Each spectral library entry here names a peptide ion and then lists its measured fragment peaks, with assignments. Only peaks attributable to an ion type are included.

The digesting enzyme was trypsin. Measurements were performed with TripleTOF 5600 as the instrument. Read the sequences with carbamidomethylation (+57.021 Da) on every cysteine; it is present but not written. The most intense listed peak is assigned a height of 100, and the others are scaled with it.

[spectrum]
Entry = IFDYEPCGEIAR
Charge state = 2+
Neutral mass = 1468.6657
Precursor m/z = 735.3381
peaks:
136.075 <13> [immonium Y]
158.093 <4> [y1-NH3]
233.166 <13> [a2]
261.158 <9> [b2]
300.155 <4> [internal-GEI]
376.184 <24> [b3]
408.136 <6> [internal-DYE]
545.298 <4> [y5]
557.232 <5> [internal-PCGEI]
668.296 <9> [b5]
705.332 <9> [y6]
785.360 <5> [y7-NH3]
802.386 <100> [y7]
913.401 <11> [y8-H2O]
931.419 <19> [y8]
1094.480 <20> [y9]
1191.519 <3> [y10-H2O]
1192.496 <4> [y10-NH3]
1209.518 <25> [y10]
1356.607 <6> [y11]
Reliability: 99%

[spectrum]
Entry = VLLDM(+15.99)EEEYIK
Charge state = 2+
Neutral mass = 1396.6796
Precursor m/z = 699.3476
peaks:
185.168 <77> [a2]
260.200 <17> [y2]
422.156 <17> [internal-EEY]
423.262 <35> [y3]
593.276 <28> [y9^2]
810.375 <46> [y6]
957.426 <28> [y7]
1008.461 <31> [y8-CH4SO]
1055.417 <13> [y8-NH3]
1072.451 <96> [y8]
1138.511 <28> [b9]
1185.535 <100> [y9]
Reliability: 99%

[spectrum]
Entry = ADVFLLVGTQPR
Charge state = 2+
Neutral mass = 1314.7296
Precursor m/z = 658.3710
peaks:
120.080 <12> [immonium F]
175.122 <3> [y1]
187.073 <3> [b2]
247.146 <6> [internal-VF]
255.142 <13> [y2-NH3]
261.159 <9> [internal-FL]
272.171 <20> [y2]
286.142 <22> [b3]
362.174 <7> [internal-DVF]
400.229 <8> [y3]
433.214 <8> [b4]
473.312 <3> [internal-VFLL]
475.253 <7> [internal-DVFL]
501.279 <16> [y4]
546.289 <16> [b5]
558.299 <79> [y5]
640.347 <4> [y6-NH3]
641.370 <6> [b6-H2O]
730.456 <3> [a7]
758.446 <18> [b7]
770.453 <100> [y7]
815.455 <4> [b8]
883.531 <57> [y8]
916.517 <2> [b9]
1030.604 <27> [y9]
1044.579 <7> [b10]
Reliability: 99%

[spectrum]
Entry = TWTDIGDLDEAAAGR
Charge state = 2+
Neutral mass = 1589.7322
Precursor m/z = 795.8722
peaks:
260.139 <22> [a2]
288.132 <24> [b2]
303.173 <6> [y3]
445.245 <9> [y5]
504.208 <15> [b4]
574.293 <15> [y6]
617.286 <19> [b5]
689.329 <17> [y7]
786.866 <11> [precursor-H2O^2]
802.399 <17> [y8]
974.456 <100> [y10]
1087.540 <24> [y11]
1202.577 <28> [y12]
1303.621 <48> [y13]
Reliability: 99%

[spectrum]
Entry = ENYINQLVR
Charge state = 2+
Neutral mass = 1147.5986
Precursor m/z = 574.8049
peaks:
136.073 <36> [immonium Y]
213.160 <5> [internal-LV]
226.085 <8> [b2-H2O]
244.094 <15> [b2]
274.187 <18> [y2]
356.191 <13> [internal-INQ]
370.240 <8> [y3-NH3]
387.270 <18> [y3]
391.195 <8> [internal-NYI]
407.152 <12> [b3]
515.331 <16> [y4]
612.347 <13> [y5-NH3]
629.374 <100> [y5]
742.453 <55> [y6]
857.427 <6> [b7-H2O]
905.523 <47> [y7]
956.498 <3> [b8-H2O]
Reliability: 99%

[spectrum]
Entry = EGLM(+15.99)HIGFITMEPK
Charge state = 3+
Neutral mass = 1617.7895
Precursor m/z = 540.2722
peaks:
102.057 <9> [a1]
110.073 <26> [immonium H]
120.080 <55> [immonium F]
130.085 <7> [y1-NH3]
147.112 <12> [y1]
205.098 <11> [internal-GF]
233.096 <9> [internal-TM]
244.166 <88> [y2]
261.160 <7> [internal-FI]
355.196 <50> [y3-H2O]
373.201 <7> [y3]
429.186 <10> [b4-H2O]
455.208 <7> [internal-GLM(+15.99)H]
504.248 <19> [y4]
534.274 <11> [precursor-H2O^3]
566.238 <35> [b5-H2O]
584.243 <8> [b5]
587.277 <9> [y5-H2O]
605.298 <100> [y5]
651.334 <23> [y11-H2O^2]
679.309 <26> [b12-H2O^2]
718.376 <31> [y6]
736.343 <60> [b7-H2O]
883.412 <59> [b8-H2O]
901.425 <8> [b8]
922.480 <16> [y8]
996.498 <17> [b9-H2O]
Reliability: 99%